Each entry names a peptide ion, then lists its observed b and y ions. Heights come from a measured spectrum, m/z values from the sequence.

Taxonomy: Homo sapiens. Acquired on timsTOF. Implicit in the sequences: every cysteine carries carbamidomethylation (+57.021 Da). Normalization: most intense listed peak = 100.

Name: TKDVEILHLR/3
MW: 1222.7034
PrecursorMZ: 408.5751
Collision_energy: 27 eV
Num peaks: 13
213.135 100 y3²⁺
288.203 43 y2
345.177 29 b3
425.262 52 y3
497.788 51 y8²⁺
538.346 70 y4
561.835 32 y9²⁺
573.288 39 b5
651.430 57 y5
686.372 43 b6
780.473 52 y6
879.541 24 y7
994.568 17 y8

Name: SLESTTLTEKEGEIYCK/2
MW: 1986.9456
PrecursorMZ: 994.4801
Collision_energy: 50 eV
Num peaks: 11
470.207 64 y3
518.246 24 b5
583.291 39 y4
619.293 64 b6
769.355 54 y6
898.398 100 y7
1026.492 42 y8
1155.535 47 y9
1256.583 81 y10
1276.627 29 b12
1369.667 21 y11

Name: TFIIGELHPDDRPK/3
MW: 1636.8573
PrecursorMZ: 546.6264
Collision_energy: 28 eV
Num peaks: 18
249.123 35 b2
362.207 45 b3
364.190 32 y6²⁺
400.267 50 y3
432.720 89 y7²⁺
489.262 48 y8²⁺
515.294 27 y4
553.783 29 y9²⁺
582.294 73 y10²⁺
630.321 5 y5
638.836 95 y11²⁺
695.378 100 y12²⁺
727.373 59 y6
746.383 48 b13²⁺
768.912 43 y13²⁺
864.432 52 y7
977.516 33 y8
1163.580 23 y10

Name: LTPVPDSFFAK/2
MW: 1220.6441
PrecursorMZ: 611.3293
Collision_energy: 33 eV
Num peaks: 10
215.139 5 b2
365.218 10 y3
411.260 7 b4
512.287 6 y4
599.319 8 y5
714.346 5 y6
811.398 100 y7
910.467 11 y8
1007.520 31 y9
1108.567 1 y10

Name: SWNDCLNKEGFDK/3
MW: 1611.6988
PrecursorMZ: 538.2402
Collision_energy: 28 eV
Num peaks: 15
274.119 44 b2
388.162 46 b3
466.230 4 y4
503.188 33 b4
555.766 42 y9²⁺
595.272 25 y5
613.280 82 y10²⁺
663.219 10 b5
670.301 100 y11²⁺
723.367 31 y6
763.341 37 y12²⁺
837.410 18 y7
1110.525 27 y9
1147.484 26 b9
1225.552 22 y10

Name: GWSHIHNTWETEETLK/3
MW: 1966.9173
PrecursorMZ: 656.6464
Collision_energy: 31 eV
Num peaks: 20
244.108 73 b2
416.696 50 b7²⁺
467.220 41 b8²⁺
468.199 100 b4
518.253 19 y8²⁺
560.260 72 b9²⁺
581.283 48 b5
624.781 38 b10²⁺
675.305 93 b11²⁺
694.328 66 y11²⁺
718.342 61 b6
720.377 42 y6
739.826 51 b12²⁺
819.400 46 y13²⁺
832.385 64 b7
849.420 66 y7
862.916 68 y14²⁺
911.413 78 b15²⁺
933.433 53 b8
1035.499 24 y8

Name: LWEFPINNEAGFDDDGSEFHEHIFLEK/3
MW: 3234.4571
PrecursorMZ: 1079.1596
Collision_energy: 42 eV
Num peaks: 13
300.171 38 b2
429.213 23 b3
576.282 40 b4
600.314 62 y9²⁺
673.334 30 b5
900.461 32 b7
915.493 18 y7
1052.552 12 y8
1168.509 47 y20²⁺
1225.514 45 b21²⁺
1225.530 67 y21²⁺
1330.599 20 y23²⁺
1404.133 100 y24²⁺

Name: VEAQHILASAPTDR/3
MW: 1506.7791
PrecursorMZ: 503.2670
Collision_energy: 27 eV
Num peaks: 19
290.146 51 y2
391.194 38 y3
396.224 39 b7²⁺
428.214 28 b4
431.743 48 b8²⁺
488.246 56 y4
540.793 24 y10²⁺
559.283 33 y5
565.273 31 b5
640.341 100 y12²⁺
646.315 48 y6
678.357 36 b6
704.863 51 y13²⁺
717.353 35 y7
791.441 24 b7
830.437 47 y8
862.478 31 b8
943.521 31 y9
1020.547 23 b10

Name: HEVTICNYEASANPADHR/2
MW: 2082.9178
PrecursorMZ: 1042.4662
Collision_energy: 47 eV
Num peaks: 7
312.178 100 y2
427.205 77 y3
467.225 50 b4
580.309 73 b5
595.295 11 y5
709.338 61 y6
854.383 52 b7